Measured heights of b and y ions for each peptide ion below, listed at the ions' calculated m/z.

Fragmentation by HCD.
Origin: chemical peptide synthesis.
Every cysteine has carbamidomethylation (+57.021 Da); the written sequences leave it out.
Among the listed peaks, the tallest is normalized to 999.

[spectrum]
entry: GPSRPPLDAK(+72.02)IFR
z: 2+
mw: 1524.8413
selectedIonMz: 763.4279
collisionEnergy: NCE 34
#mz;I(rel);ion
155.081;87;b2
175.119;370;y1
242.114;35;b3
322.187;49;y2
398.215;482;b4
546.296;94;b10++
564.824;216;y9++
706.425;749;y5
820.431;675;b8
821.452;215;y6
891.468;77;b9
1031.588;136;y8
1091.584;136;b10
1128.641;999;y9
1204.668;96;b11
1351.737;60;b12

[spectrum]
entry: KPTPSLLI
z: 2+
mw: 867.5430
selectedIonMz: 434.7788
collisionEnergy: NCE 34
#mz;I(rel);ion
132.102;482;y1
226.155;183;b2
245.186;152;y2
327.203;102;b3
511.287;192;b5
624.372;999;b6
737.456;319;b7

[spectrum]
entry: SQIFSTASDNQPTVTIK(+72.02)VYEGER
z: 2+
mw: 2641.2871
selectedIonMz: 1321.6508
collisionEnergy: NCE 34
#mz;I(rel);ion
175.119;284;y1
216.098;999;b2
329.182;362;b3
361.183;461;y3
490.226;150;y4
653.289;382;y5
752.357;330;y6
952.473;449;y7
1065.557;104;y8
1166.605;412;y9
1366.721;112;y11
1463.774;999;y12
1705.875;162;y14
1907.935;95;y16

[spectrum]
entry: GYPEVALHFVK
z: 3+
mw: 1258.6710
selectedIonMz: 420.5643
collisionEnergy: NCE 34
#mz;I(rel);ion
147.113;999;y1
221.092;356;b2
246.181;467;y2
265.658;100;y4++
393.250;876;y3
520.300;126;y9++
530.309;944;y4
643.393;476;y5
714.430;846;y6
813.498;579;y7
942.541;424;y8

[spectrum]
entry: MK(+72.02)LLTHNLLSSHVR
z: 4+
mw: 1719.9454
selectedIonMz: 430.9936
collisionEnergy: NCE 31
#mz;I(rel);ion
175.119;920;y1
206.127;200;y3++
249.643;161;y4++
266.151;75;b6+++
271.164;97;y7+++
274.187;310;y2
279.670;41;b4++
293.159;304;y5++
304.165;46;b7+++
332.164;381;b2
349.701;136;y6++
354.865;135;y9+++
388.548;132;y10+++
398.723;213;b6++
406.243;78;y7++
411.246;339;y3
426.242;292;y11+++
445.248;192;b3
455.744;239;b7++
463.264;74;y8++
463.937;250;y12+++
498.278;239;y4
512.286;35;b8++
530.642;28;y13+++
531.794;244;y9++
558.332;65;b4
582.318;299;y10++
585.310;999;y5
638.860;389;y11++
659.380;103;b5
695.402;144;y12++
698.394;419;y6
796.439;34;b6
811.478;59;y7
910.482;30;b7
925.521;235;y8
1023.566;29;b8
1163.628;31;y10

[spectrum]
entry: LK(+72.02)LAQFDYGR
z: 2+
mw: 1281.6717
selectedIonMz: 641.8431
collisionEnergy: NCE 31
#mz;I(rel);ion
175.119;64;y1
232.140;56;y2
314.207;766;b2
387.231;1;b6++
393.182;3;y6++
395.204;333;y3
427.292;183;b3
428.701;6;y7++
485.243;3;y8++
498.329;26;b4
510.231;87;y4
585.301;33;y9++
626.387;2;b5
657.299;170;y5
773.456;1;b6
785.358;250;y6
856.395;661;y7
888.483;1;b7
969.479;999;y8
1051.546;2;b8
1169.595;65;y9

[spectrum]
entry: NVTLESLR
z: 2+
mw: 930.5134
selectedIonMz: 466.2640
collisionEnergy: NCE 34
#mz;I(rel);ion
175.119;245;y1
214.119;114;b2
288.203;33;y2
315.166;12;b3
375.235;159;y3
504.278;200;y4
617.362;272;y5
718.409;999;y6
817.478;24;y7

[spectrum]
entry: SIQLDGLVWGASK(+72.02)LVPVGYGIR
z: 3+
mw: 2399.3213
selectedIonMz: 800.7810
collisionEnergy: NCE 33
#mz;I(rel);ion
175.119;43;y1
201.123;56;b2
288.203;4;y2
329.182;109;b3
345.224;16;y3
381.219;87;y7++
430.753;11;y8++
442.266;16;b4
508.288;18;y4
557.293;18;b5
565.309;131;y5
614.314;20;b6
664.378;48;y6
666.388;5;y12++
727.398;54;b7
761.430;999;y7
826.467;61;b8
860.499;260;y8
973.583;200;y9
1012.546;22;b9
1069.568;24;b10
1140.605;24;b11
1173.699;41;y10
1227.637;15;b12
1260.731;45;y11
1331.768;14;y12
1388.790;52;y13
1574.869;24;y14

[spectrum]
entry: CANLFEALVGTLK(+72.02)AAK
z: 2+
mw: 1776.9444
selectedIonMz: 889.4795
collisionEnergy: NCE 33
#mz;I(rel);ion
147.113;159;y1
218.150;115;y2
289.187;248;y3
489.303;419;y4
602.387;151;y5
703.435;205;y6
760.456;999;y7
859.525;494;y8
972.609;451;y9
1043.646;597;y10
1075.524;96;b10
1172.688;684;y11
1319.757;460;y12

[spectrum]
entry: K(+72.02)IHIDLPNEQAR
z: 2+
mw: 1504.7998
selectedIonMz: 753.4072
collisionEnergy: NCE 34
#mz;I(rel);ion
175.119;178;y1
246.156;12;y2
314.207;48;b2
374.215;66;y3
451.266;495;b3
503.257;22;y4
564.350;68;b4
596.807;453;y10++
617.300;18;y5
653.349;21;y11++
679.377;155;b5
714.353;563;y6
792.461;74;b6
827.437;446;y7
942.464;999;y8
1003.557;9;b8
1055.548;437;y9
1192.607;293;y10
1305.691;19;y11